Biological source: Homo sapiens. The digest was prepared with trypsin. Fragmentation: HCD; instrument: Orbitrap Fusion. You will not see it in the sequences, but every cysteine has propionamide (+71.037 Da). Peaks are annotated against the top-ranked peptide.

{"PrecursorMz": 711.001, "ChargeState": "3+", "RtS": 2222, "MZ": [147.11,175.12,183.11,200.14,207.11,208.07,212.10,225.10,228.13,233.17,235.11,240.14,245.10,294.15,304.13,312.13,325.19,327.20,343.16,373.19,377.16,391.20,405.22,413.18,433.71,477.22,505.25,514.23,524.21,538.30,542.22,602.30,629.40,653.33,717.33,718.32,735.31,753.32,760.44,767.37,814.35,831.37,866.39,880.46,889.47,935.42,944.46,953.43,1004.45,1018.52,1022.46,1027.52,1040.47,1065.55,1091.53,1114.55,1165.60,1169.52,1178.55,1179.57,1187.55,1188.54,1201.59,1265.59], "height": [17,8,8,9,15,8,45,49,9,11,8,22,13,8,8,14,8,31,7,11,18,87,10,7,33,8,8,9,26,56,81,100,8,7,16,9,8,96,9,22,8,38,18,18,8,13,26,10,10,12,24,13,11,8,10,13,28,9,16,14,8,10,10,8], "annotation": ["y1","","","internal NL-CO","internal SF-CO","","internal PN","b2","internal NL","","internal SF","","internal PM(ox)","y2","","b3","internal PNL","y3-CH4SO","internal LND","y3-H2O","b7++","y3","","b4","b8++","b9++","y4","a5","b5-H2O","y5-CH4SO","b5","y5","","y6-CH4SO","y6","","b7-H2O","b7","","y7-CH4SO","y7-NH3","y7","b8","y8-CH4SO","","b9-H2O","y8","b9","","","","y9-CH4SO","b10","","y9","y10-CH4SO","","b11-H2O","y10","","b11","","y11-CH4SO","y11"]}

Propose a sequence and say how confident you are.
SHSTEPNLSSFLNDPNPM(ox)K
Est. probability: 99%
Not ruled out: n/a

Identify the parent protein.
LIM and calponin homology domains-containing protein 1 (LIMCH1, Q9UPQ0), residues 469 to 487.

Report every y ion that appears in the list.
y1, y2, y3, y4, y5, y6, y7, y8, y9, y10 and y11.